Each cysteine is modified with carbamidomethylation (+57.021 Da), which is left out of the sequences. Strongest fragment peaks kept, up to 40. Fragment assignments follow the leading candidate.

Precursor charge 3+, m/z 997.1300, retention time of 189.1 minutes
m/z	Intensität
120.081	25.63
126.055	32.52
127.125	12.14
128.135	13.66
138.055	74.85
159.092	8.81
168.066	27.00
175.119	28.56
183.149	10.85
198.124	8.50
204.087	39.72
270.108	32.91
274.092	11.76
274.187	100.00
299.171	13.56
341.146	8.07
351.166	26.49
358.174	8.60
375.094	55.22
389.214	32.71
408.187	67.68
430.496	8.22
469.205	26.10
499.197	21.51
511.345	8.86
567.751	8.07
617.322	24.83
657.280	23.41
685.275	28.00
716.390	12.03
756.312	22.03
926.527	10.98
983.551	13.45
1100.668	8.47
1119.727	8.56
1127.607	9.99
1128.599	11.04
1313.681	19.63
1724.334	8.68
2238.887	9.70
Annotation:
  175.119 y1 +R
  274.187 y2 +V
  389.214 y3 +D
  617.322 y5 +LD
  716.390 y6 +V
  926.527 y8 +PI
  983.551 y9 +G
  1127.607 y11 +GS
  1313.681 y13 +GQ(deam)
  299.171 b3 +QLG
  499.197 b5-NH3
  685.275 b6-NH3
  756.312 b7-NH3
  120.081 imm. F
  159.092 imm. W
Possible peptides:
  QLGCGWAMSAPGNAQFGQ(deam)GSGPIVLDDVR, probability 80%
Neutral mass: 2988.368 Da

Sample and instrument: Species: Homo sapiens. Experimental condition: material: induced sputum supernatant. Proteins were digested with trypsin. Fragmentation by HCD.